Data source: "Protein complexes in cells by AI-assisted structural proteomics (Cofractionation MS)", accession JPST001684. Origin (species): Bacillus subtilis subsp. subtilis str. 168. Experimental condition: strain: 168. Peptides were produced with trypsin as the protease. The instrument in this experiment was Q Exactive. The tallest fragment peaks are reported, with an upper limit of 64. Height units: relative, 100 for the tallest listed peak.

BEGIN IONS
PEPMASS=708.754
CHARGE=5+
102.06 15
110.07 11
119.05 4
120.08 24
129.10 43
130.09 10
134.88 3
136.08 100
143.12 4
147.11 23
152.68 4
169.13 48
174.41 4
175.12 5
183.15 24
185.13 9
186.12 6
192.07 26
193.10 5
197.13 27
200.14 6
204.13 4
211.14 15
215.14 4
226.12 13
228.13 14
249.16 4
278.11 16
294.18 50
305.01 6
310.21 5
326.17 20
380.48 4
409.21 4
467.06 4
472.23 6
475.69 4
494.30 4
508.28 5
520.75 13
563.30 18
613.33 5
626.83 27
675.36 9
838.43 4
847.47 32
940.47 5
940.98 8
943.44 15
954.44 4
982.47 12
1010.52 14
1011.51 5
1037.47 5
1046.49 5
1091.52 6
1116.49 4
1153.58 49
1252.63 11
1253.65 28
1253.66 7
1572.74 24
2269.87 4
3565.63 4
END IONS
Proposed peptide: KWFTHNEPIVPVEGGYLYDFHYPNKVDFK - 99%
Formula: C171H235N39O44
Matched intensity: 75%
Cleavages seen: 14 of 28
Organism: Bacillus subtilis
Order taken from the database: K1-T4, H5-E7, E13-L17, Y18-H21, P23-K25
Peak annotations:
mz,ion
147.11,y1 +K
294.18,y2 +F
409.21,y3 +D
508.28,y4 +V
847.47,y7 +PNK
1010.52,y8 +Y
1572.74,y12
1046.49,y17++
563.30,b4
943.44,b7 +HNE
472.23,b7++
520.75,b8++ +P
1153.58,b9 +I
1252.63,b10 +V
626.83,b10++
675.36,b11++ +P
1011.51,b25+++
129.10,y1-H2O
130.09,y1-NH3
1037.47,y17-H2O++
169.13,int(VP-CO)
183.15,int(PI-CO)
197.13,int(VP)
211.14,int(PI)
278.11,int(GGY)
310.21,int(PIV)
326.17,int(PVE)
102.06,immonium E
110.07,immonium H
120.08,immonium F
136.08,immonium Y